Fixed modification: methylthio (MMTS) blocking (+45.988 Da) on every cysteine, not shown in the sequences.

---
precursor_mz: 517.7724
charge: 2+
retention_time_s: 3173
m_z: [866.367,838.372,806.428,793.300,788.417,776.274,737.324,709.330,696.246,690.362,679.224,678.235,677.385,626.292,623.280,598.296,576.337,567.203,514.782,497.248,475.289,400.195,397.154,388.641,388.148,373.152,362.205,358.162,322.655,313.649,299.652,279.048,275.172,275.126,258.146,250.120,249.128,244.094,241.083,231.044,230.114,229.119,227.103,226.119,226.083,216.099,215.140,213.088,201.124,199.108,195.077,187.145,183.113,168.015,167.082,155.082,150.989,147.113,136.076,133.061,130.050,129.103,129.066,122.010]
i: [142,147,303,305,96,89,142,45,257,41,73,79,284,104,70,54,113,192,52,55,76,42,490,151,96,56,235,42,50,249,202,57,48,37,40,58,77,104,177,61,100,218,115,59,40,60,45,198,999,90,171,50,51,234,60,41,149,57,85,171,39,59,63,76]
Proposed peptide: DLETTISQK
P(correct): 0.99
Calculated monoisotopic mass: 1033.5292 Da; Explained intensity: 31%; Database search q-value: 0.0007; Precursor neutral mass: 1033.530 Da
Assignments: 201.124 = a2; 806.428 = y7; 677.385 = y6; 362.205 = y3; 229.119 = b2; 576.337 = y5; 788.417 = y7-H2O; 475.289 = y4; 129.103 = y1-H2O; 147.113 = y1; 275.172 = y2; 358.162 = b3; 258.146 = y2-NH3

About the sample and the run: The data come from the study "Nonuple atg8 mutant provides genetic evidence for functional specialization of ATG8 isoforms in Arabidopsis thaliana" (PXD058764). This one is from Arabidopsis thaliana. Sample details: strain: Col-0; material: seedlings, 7-day-old; extract: streptavidin pull-down of biotinylated proteins, on-bead trypsin digest. enzyme=trypsin. For these measurements the instrument was Orbitrap Exploris 480 and fragmentation was done by HCD.